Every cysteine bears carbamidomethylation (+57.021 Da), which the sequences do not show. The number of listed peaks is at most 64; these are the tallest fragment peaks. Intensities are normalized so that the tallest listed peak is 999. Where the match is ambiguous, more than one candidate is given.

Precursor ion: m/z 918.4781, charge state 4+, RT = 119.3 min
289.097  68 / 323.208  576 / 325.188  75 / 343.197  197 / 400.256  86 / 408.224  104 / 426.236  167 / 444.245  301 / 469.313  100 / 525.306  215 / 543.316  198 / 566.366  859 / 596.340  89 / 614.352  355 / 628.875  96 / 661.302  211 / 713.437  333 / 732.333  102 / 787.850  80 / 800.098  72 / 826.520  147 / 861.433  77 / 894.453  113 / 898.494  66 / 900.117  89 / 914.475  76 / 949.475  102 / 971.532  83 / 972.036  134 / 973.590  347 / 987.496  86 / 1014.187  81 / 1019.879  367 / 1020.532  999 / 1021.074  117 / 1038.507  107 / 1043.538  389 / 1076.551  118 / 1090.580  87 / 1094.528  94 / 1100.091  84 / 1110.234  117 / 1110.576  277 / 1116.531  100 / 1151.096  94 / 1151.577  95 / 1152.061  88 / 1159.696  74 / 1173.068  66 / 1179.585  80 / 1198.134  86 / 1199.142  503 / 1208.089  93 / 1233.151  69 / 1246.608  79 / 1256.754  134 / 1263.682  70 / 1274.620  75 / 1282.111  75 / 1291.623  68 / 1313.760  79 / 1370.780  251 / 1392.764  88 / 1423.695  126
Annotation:
m/z 323.208: internal-PPK
m/z 325.188: b3-H2O
m/z 343.197: b3
m/z 400.256: internal-KTVA
m/z 426.236: b4-H2O
m/z 444.245: b4
m/z 469.313: y4
m/z 525.306: b5-H2O
m/z 543.316: b5
m/z 566.366: y5
m/z 596.340: b6-H2O
m/z 614.352: b6
m/z 628.875: y11 2+
m/z 661.302: internal-PSTCSK
m/z 713.437: y6
m/z 826.520: y7
m/z 900.117: b26 3+
m/z 971.532: y18 2+
m/z 972.036: y18 2+ iso1
m/z 973.590: y8
m/z 987.496: y27 3+
m/z 1043.538: y29 3+
m/z 1076.551: y30 3+
m/z 1094.528: b20 2+
m/z 1100.091: y20 2+
m/z 1110.234: y31 3+
m/z 1110.576: y31 3+ iso1
m/z 1159.696: y10
m/z 1179.585: b22 2+
m/z 1199.142: y22 2+
m/z 1208.089: b23 2+
m/z 1256.754: y11
m/z 1274.620: b12
m/z 1291.623: b25-NH3 2+
m/z 1313.760: y12
m/z 1370.780: y13
Suggested sequence: VDKTVAPSTCSKPTCPPPELLGGPSVFIFPPKPK with a sodium ion in place of a proton (+21.982 Da); the site is not settled
Chance of being right: 90%
Competing matches: none in contention

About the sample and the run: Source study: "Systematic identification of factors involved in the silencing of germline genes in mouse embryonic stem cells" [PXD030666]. The sample under study is from Mus musculus. Conditions of this sample: material: embryonic stem cells; genotype: Usp7 knockout; treatment: anti-USP7 immunoprecipitation; extract: USP7 immunoprecipitate. Protease for the digest: trypsin. The instrument was Q Exactive Plus.